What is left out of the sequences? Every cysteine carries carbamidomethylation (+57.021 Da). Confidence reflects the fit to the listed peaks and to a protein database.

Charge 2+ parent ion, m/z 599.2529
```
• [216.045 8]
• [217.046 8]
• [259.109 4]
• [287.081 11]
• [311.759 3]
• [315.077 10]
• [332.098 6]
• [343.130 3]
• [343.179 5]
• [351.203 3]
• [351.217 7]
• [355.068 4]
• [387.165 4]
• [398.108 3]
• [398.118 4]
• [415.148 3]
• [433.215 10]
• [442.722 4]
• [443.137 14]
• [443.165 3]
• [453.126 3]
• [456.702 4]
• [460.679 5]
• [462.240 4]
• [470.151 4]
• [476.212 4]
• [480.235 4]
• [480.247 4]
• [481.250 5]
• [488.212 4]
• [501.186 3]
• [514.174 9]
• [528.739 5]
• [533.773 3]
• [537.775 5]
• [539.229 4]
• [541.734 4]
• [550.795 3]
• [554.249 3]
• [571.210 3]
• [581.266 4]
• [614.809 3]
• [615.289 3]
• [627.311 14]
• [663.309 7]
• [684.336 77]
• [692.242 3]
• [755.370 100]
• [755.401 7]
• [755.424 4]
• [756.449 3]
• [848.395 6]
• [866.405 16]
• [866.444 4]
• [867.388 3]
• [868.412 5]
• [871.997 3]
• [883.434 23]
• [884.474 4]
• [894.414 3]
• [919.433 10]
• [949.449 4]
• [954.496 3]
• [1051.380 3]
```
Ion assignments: 351.203 y3 +GFK, 480.247 y4 +E, 627.311 y5 +F, 684.336 y6 +G, 755.370 y7 +A, 883.434 y8 +Q, 315.077 b2 +Y[Phospho]A, 443.137 b3 +Q, 514.174 b4 +A, 1051.380 b9, 462.240 y4-18, 866.405 y8-17, 433.215 y8-18^2, 216.045 a1, 287.081 a2
Sequences that fit: {"Y[Phospho]AQAGFEGFK": "confident, 99%"}
Mods: phosphorylation on Y1; Elemental formula: C53H73N12O18P; Theoretical neutral mass: 1196.4903 Da; Precursor error: +0.8 ppm; Matched intensity: 60%; Species: Homo sapiens; Measured neutral mass: 1196.491 Da; Residues the ladder does not order: Y1-A2, G8-F9

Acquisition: The sample derives from Homo sapiens. The sample: strain: HEK293T; material: cell lysate; extract: TiO2 phosphopeptide enrichment. Digest: trypsin.